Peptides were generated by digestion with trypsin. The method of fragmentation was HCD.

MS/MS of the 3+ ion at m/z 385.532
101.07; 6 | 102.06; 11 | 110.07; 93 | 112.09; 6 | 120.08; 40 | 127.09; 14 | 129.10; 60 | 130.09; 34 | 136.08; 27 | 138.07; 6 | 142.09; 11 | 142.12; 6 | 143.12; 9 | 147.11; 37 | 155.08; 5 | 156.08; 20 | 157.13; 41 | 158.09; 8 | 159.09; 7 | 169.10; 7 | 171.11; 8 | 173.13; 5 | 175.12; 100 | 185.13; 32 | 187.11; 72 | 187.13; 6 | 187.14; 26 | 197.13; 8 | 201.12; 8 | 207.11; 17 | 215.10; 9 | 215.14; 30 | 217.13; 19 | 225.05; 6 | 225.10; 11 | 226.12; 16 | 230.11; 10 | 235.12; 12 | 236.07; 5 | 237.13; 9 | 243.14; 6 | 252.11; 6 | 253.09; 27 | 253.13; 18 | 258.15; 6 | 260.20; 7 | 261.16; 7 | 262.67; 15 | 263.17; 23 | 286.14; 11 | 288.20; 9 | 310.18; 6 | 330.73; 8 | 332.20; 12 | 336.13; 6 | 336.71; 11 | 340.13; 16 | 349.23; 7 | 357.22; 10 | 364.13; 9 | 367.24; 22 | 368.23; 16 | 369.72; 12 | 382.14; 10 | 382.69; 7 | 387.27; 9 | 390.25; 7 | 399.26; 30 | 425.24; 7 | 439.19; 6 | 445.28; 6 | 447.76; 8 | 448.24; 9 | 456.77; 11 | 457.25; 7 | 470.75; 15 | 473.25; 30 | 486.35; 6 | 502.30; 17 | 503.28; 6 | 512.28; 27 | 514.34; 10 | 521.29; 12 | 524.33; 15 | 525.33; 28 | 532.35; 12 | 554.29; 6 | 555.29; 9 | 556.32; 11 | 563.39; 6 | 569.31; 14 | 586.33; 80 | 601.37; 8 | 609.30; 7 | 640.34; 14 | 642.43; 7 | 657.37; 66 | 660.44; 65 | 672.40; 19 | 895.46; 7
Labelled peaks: 110.07: H immonium, 129.10: y(1)-H2O, 130.09: y(1)-NH3, 147.11: y(1), 187.11: a(2), 215.10: b(2), 243.14: y(5)-NH3++, 261.16: y(2), 332.20: y(3), 369.72: y(7)++, 445.28: y(4), 470.75: y(9)++, 502.30: y(5), 601.37: y(6)
Ranked matches:
1. DVSDHVGLANK	near certain
Mods: none | Elemental formula: C48H79N15O18 | Explained intensity: 22% | Bond coverage: 8 of 10 | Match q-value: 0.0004